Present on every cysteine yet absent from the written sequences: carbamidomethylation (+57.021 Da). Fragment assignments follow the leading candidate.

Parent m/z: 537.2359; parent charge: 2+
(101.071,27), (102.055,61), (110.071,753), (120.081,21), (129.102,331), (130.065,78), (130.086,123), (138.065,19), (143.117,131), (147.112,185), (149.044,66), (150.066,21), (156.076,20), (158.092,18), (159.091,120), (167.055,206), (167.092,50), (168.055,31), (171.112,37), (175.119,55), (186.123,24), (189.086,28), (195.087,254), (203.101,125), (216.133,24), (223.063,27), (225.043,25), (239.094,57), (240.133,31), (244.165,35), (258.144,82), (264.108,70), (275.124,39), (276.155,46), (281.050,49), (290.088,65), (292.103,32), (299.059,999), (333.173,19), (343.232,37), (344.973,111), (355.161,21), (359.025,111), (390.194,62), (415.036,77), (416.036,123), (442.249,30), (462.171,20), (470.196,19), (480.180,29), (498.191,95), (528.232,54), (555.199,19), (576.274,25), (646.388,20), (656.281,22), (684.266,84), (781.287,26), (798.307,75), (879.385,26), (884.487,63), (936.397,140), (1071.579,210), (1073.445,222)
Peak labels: 102.055 immonium E, 110.071 immonium H, 129.102 y1-H2O, 130.086 y1-NH3, 147.112 y1, 159.091 immonium W, 167.092 a2, 195.087 b2, 258.144 y2-H2O, 264.108 b3-H2O, 276.155 y2, 390.194 y3, 470.196 a5, 480.180 b5-H2O, 498.191 b5, 528.232 parent-H2O 2+, 576.274 y4, 684.266 b6, 781.287 b7-NH3, 798.307 b7, 879.385 y7, 936.397 y8
Candidate: HGSSEWNEK
Confidence in the match: confident, 99%
Error: -0.1 ppm
Share of listed intensity explained: 44%
Cleavages seen: 6 of 8
Order not shown by the fragments: S3-E5

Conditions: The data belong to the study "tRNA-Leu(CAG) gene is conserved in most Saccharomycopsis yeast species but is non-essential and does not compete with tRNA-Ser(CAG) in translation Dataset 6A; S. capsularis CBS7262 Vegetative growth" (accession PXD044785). Species sampled: Saccharomycopsis capsularis. Digest: trypsin. These spectra were measured on Q Exactive. The software merged each recognised isotope cluster into one peak at charge 1.